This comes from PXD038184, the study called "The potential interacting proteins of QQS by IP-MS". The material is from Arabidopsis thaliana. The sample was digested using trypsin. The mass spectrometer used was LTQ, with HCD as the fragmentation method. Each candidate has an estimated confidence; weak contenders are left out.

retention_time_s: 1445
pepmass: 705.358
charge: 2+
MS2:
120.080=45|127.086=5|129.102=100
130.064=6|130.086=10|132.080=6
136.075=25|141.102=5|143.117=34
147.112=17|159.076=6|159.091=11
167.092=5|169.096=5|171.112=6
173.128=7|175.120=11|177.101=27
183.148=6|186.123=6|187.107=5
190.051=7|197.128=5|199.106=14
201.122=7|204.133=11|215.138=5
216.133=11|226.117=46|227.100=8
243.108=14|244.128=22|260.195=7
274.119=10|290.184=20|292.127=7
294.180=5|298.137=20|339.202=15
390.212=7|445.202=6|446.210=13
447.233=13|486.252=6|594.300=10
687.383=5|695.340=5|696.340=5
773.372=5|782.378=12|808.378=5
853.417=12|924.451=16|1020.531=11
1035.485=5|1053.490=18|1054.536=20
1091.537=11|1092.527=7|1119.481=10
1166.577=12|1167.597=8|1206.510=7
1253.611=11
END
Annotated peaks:
y1	147.112
y2	204.133
y3	390.212
y4	447.233
y5	594.300
y7	782.378
y8	853.417
y9	924.451
y10	1053.490
y11	1166.577
y12	1253.611
b2	244.128
b4	486.252
y1-17	130.086
y2-18	186.123
y2-17	187.107
y10-18	1035.485
b2-18	226.117
b3-18	339.202
a1	129.102
a2	216.133
parent-18^2	696.340
internal AS	159.076
internal SI-28	173.128
internal SI	201.122
imm. F	120.080
imm. W	159.091
ID: [Carbamidomethyl]-VSIEAASTFGWGK (confidence 85%); something unlisted (confidence 15%)
Mods: carbamidomethylation on the N-terminus
Calculated mass: 1408.6987 Da
Matched intensity: 54%
Cleavages seen: 11 of 12
Neutral mass: 1408.701 Da
Stretches of unproven order: S7-T8